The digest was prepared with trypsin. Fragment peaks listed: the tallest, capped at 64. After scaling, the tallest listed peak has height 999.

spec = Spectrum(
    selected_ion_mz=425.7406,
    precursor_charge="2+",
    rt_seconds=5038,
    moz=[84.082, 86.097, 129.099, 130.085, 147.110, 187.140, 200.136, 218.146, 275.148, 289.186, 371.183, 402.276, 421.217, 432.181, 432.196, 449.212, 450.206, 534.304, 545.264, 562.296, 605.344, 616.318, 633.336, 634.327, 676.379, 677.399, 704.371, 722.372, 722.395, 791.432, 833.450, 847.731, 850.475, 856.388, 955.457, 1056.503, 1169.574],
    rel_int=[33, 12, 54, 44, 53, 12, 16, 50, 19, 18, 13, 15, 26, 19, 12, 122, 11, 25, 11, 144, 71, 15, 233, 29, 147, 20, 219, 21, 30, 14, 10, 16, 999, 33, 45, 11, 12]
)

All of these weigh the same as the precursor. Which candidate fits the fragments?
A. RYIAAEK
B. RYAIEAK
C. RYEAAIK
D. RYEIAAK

Option D: RYEIAAK. b and y ion matches: 2 for A, 4 for B, 4 for C and 8 for D.

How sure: almost certain
Fragment ions: [(86.097, "immonium L/I"), (130.085, "y1-NH3"), (147.110, "y1"), (200.136, "y2-H2O"), (218.146, "y2"), (289.186, "y3"), (402.276, "y4"), (421.217, "a3"), (432.181, "b3-NH3"), (449.212, "b3"), (534.304, "a4"), (545.264, "b4-NH3"), (562.296, "b4"), (616.318, "b5-NH3"), (633.336, "b5"), (676.379, "y6-H2O"), (704.371, "b6"), (850.475, "precursor")]